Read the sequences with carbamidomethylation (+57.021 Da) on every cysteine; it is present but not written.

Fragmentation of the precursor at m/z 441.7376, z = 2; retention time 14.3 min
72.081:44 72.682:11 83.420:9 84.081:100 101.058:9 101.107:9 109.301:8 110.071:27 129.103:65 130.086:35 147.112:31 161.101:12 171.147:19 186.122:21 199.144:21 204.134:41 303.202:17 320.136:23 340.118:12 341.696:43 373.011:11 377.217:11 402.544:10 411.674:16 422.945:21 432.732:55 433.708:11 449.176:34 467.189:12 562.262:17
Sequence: EAHEIVGK
Confidence in the match: fairly confident
Mods: none
Theoretical neutral mass: 881.4607 Da
Precursor error: -0.0 ppm
Matched intensity: 78%
Precursor neutral mass: 881.461 Da
Annotated peaks:
m/z 147.112: y1
m/z 204.134: y2
m/z 303.202: y3
m/z 341.696: y6^2
m/z 377.217: y7^2
m/z 467.189: b4
m/z 129.103: y1-H2O
m/z 130.086: y1-NH3
m/z 186.122: y2-H2O
m/z 320.136: b3-H2O
m/z 449.176: b4-H2O
m/z 562.262: b5-H2O
m/z 432.732: precursor-H2O^2
m/z 72.081: immonium V
m/z 84.081: immonium K-NH3
m/z 101.107: immonium K
m/z 110.071: immonium H

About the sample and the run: Material from Bacillus atrophaeus ATCC 9372 was analysed. Conditions of this sample: strain: ATCC 9372; material: spores; extract: SDS-PAGE single band, trypsin digest. Proteolysis: trypsin. Instrument of acquisition: Q Exactive HF.